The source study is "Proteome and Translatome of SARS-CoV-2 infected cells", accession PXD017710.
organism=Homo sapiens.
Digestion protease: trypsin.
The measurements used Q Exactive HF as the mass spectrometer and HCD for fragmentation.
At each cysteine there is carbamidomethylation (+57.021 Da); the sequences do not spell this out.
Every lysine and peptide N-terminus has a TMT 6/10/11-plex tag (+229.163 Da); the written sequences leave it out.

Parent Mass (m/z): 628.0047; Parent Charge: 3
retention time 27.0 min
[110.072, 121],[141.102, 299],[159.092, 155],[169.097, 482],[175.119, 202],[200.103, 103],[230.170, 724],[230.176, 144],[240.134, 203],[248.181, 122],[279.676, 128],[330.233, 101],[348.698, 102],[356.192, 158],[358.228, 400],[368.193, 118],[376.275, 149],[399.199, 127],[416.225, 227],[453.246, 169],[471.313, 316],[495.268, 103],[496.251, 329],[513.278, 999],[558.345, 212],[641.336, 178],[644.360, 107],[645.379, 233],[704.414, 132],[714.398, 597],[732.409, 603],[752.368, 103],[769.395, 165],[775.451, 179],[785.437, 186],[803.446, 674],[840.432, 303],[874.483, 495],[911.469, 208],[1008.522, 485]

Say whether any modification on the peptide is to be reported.
No modification to report.

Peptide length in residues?
It contains 17 residues.

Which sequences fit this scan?
1) QLSSSAAPAAQQPPGSR	99%

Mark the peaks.
513.278 is y(5), 230.170 is tag ion, 803.446 is b(6), 732.409 is b(5), 714.398 is b(5)-H2O, 874.483 is b(7), 1008.522 is y(10), 169.097 is int(AP), 358.228 is b(1), 496.251 is y(5)-NH3, 471.313 is b(2), 840.432 is y(8), 141.102 is int(AP-CO), 645.379 is b(4), 416.225 is y(4), 558.345 is b(3), 911.469 is y(9), 240.134 is int(AAP), 175.119 is y(1), 785.437 is b(6)-H2O, 775.451 is a(6), 641.336 is y(6), 769.395 is y(7), 704.414 is a(5), 399.199 is y(4)-NH3, 368.193 is int(PAAQ), 200.103 is y(4)-NH3²⁺, 495.268 is y(5)-H2O, 752.368 is y(7)-NH3, 330.233 is a(1)